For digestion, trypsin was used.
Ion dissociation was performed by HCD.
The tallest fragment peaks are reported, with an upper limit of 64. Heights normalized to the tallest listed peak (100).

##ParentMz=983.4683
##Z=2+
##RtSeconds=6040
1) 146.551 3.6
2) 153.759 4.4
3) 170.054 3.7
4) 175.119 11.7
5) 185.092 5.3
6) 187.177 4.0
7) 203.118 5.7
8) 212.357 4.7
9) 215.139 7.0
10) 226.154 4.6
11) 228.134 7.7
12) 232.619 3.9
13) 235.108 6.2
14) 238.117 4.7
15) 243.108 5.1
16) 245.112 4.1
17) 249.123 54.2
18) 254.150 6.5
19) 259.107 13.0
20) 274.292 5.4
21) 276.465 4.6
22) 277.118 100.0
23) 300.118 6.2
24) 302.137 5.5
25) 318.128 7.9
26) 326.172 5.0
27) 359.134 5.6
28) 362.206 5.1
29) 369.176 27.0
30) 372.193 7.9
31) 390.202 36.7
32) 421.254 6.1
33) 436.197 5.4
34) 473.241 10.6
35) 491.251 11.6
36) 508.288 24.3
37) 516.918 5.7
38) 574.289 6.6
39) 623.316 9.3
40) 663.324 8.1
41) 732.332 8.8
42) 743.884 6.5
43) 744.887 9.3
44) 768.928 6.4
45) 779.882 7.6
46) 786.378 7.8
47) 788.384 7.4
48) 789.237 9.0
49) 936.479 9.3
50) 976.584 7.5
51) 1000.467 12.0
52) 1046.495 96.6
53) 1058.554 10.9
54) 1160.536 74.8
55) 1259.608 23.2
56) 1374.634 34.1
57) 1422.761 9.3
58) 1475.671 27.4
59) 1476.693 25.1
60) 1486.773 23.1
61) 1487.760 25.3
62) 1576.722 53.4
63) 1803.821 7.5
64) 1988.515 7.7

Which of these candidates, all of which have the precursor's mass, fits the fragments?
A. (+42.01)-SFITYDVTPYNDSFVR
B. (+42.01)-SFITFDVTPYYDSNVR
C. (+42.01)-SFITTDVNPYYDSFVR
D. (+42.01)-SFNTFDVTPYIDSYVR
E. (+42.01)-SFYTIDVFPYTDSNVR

Answer: C, (+42.01)-SFITTDVNPYYDSFVR. Matched b and y ions stand at 9 for A, 6 for B, 14 for C, 3 for D and 2 for E.

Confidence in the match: 0.99
Ion assignments: 175.119 is y1, 215.139 is IT internal, 235.108 is SF internal, 249.123 is a2, 259.107 is b2-H2O, 277.118 is b2, 300.118 is TTD-H2O internal, 318.128 is TTD internal, 362.206 is a3, 372.193 is b3-H2O, 390.202 is b3, 421.254 is y3, 473.241 is b4-H2O, 491.251 is b4, 508.288 is y4, 574.289 is b5-H2O, 623.316 is y5, 786.378 is y6, 788.384 is b7-H2O, 1000.467 is b9-NH3, 1046.495 is y8, 1160.536 is y9, 1259.608 is y10, 1374.634 is y11, 1475.671 is y12, 1576.722 is y13